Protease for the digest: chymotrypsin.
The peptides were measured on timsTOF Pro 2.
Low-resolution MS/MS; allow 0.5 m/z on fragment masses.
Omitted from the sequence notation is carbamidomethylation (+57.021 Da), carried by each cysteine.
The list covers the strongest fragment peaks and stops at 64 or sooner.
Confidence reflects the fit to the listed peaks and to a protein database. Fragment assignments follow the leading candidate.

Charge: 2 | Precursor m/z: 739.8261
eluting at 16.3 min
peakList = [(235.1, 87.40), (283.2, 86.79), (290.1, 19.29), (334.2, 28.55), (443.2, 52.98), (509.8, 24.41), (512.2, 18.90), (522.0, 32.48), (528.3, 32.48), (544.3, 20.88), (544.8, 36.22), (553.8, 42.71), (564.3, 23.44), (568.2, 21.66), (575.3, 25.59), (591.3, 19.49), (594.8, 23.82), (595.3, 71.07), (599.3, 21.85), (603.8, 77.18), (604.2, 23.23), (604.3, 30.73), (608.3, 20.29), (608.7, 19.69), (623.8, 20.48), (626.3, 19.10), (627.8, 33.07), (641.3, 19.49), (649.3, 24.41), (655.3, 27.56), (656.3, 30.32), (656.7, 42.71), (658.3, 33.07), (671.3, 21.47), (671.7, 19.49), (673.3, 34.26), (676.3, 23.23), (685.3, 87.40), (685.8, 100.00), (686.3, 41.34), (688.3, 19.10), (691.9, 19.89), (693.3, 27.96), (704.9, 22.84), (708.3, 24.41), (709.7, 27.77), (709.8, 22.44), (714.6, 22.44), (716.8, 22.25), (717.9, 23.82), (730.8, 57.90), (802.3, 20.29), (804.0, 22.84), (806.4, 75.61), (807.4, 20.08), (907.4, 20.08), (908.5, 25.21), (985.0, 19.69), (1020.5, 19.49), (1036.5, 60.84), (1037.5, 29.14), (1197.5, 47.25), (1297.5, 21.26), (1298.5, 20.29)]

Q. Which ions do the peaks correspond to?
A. {"y2": 283.2, "y3": 443.2, "y5": 673.3, "y6": 802.3, "b2": 235.1, "b3": 334.2, "b7": 806.4, "b8": 907.4, "b9": 1036.5, "b11": 1297.5, "y5-H2O": 655.3, "b11^2 or a6": 649.3, "precursor-H2O^2": 730.8, "b7 isotope": 807.4, "b9 isotope": 1037.5, "b11 isotope": 1298.5}

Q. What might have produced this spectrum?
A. {"SFVKSQETECTY": "99%"}

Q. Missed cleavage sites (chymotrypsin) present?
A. 1, C-terminal to F2.

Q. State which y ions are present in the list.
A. y2, y3, y5 and y6.

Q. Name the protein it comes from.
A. Malate dehydrogenase, mitochondrial (MDH2, P40926), residues 276 to 287.

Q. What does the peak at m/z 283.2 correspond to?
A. What appears at m/z 283.2 is y2, namely the last 2 residues (TY), charge 1+.